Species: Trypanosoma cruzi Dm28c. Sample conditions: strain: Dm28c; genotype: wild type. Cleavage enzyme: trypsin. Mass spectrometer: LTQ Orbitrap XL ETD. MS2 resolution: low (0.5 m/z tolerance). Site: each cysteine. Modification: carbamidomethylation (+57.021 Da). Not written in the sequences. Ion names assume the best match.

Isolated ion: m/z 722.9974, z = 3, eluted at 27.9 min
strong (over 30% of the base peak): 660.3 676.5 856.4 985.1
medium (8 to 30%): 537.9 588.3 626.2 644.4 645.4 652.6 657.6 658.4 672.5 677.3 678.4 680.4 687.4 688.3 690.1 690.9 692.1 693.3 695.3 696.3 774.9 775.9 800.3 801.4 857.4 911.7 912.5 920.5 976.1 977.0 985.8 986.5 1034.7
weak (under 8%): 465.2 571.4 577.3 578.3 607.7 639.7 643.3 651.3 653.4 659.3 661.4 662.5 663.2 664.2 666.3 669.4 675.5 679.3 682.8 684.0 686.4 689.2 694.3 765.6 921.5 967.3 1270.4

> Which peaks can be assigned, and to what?
537.9 -> y10^2, 774.9 -> y14^2, 856.4 -> y15^2 +Y, 920.5 -> y16^2 +Q, 985.1 -> y17^2 +E, 1034.7 -> y18^2 +V, 967.3 -> b17^2, 976.1 -> y17-H2O^2, 687.4 -> b12-H2O^2, 588.3 -> y11^2 or y5-NH3, 652.6 -> b11^2 or y12^2

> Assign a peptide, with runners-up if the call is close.
VVEQYEDETPNSGNKNESK
Confidence: 99%